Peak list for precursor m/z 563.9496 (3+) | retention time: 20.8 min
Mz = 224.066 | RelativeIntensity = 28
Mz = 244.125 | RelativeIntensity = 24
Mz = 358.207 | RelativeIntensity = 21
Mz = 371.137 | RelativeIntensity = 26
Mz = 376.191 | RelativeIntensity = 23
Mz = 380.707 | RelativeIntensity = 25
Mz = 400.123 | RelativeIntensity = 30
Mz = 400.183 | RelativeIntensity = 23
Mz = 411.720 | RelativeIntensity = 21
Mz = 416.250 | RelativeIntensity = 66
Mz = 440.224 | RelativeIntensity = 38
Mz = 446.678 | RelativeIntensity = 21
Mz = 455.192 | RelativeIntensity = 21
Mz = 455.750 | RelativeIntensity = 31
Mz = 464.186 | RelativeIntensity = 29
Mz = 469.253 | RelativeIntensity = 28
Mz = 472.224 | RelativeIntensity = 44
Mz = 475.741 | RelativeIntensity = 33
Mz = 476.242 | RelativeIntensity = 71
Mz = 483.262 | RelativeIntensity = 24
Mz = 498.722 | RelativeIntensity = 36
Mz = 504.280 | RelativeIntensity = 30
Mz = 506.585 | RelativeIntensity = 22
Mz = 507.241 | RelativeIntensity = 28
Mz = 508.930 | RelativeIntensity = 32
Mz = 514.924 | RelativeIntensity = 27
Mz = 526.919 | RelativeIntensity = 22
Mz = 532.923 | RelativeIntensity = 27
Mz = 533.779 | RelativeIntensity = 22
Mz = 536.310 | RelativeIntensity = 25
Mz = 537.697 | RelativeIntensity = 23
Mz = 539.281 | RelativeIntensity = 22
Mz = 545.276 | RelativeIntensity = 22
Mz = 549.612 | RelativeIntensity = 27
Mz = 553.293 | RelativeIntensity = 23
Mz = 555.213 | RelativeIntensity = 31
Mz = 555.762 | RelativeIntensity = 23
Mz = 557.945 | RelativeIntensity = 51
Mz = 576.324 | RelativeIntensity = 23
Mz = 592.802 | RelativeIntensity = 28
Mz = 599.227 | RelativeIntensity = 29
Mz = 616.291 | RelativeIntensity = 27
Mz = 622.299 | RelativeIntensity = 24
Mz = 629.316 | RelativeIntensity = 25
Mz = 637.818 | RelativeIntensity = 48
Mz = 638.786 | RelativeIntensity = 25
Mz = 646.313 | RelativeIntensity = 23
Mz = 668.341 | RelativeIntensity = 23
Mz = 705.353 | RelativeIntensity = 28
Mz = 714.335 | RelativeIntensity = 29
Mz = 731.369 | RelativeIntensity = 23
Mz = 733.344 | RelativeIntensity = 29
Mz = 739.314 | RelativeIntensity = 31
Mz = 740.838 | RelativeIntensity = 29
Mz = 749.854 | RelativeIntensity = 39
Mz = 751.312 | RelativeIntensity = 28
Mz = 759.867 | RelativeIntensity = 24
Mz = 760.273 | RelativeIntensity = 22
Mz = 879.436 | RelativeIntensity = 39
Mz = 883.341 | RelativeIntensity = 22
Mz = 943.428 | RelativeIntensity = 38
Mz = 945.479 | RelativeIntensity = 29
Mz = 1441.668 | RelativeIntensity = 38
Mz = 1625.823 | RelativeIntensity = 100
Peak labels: 416.250 [y4], 668.341 [y6 +DH], 943.428 [y9 +GM[+15.9949]A], 472.224 [y9(2+)], 637.818 [y12(2+) +FIA], 506.585 [y14(3+) +DK], 476.242 [b9(2+)], 879.436 [y9-CH4SO], 440.224 [y9-CH4SO(2+)], 555.762 [y11-NH3(2+)], 629.316 [y12-NH3(2+)], 545.276 [b5-H2O], 557.945 [prec-H2O(3+)]
Putative IDs: {"TADKFIAGM[+15.9949]ADHPATK": 0.90}
PTMs: oxidation on M9
From protein: UPF0173 metal-dependent hydrolase BruAb2_0628 (BruAb2_0628, Q577Z5)
Organism: Brucella abortus
Precursor neutral mass: 1688.827 Da
Order not fixed by the main ion series: T1-A2, D3-K4, F5-A7, G8-M9, D11-H12, P13-K16

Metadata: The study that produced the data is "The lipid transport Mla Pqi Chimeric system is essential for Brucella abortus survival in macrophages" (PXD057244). The sample material stems from Brucella abortus. Recorded for this sample: material: cell lysate; extract: Strep-tag affinity pull-down of MpcA (MagStrep XT beads). enzyme=trypsin. Instrument used: timsTOF Pro.